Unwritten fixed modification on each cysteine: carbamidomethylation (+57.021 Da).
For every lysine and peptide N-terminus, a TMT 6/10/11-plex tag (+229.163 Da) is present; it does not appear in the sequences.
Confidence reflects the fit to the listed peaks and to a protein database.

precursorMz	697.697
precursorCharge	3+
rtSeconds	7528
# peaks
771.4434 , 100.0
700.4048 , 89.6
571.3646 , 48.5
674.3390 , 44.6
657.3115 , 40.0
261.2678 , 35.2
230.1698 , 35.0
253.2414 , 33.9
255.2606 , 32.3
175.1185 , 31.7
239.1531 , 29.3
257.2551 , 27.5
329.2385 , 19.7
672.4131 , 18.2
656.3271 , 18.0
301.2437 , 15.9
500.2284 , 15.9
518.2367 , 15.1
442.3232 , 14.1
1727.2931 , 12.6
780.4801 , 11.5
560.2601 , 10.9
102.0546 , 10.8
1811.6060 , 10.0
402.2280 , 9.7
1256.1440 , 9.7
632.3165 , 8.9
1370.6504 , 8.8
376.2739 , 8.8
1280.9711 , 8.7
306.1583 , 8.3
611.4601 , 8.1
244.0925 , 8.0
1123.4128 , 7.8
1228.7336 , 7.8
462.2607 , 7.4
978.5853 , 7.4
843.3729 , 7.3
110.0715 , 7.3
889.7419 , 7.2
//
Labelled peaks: 175.1185 [y(1) +R], 462.2607 [y(3) +MR], 674.3390 [y(5) +PD], 329.2385 [b(1) +V], 442.3232 [b(2) +I], 571.3646 [b(3) +E], 700.4048 [b(4) +E], 771.4434 [b(5) +A], 560.2601 [y(4)-NH3], 656.3271 [y(5)-H2O], 657.3115 [y(5)-NH3], 301.2437 [a(1)], 672.4131 [a(4)], 500.2284 [PDMR internal], 102.0546 [immonium E], 230.1698 [whole tag]
Peptide matches: {"VIEEAPSTFVDPDMRR": 0.98}
PTMs: only the fixed ones
Intensity explained: 61%
Bonds covered: 8 of 15
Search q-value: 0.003
Residues the ladder does not order: P6-D11, P12-D13, M14-R15

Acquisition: In terms of species, the sample is from Mytilus galloprovincialis. The sample: run type: fraction series; material: gills; mixed conditions: control, solvent control (acetone) and TDCPP 10 µg/L at 7 and 28 days; extract: high pH reversed-phase peptide fraction; fraction: fraction 3. The peptides come from proteins digested with trypsin. The measurements were made on LTQ Orbitrap Elite.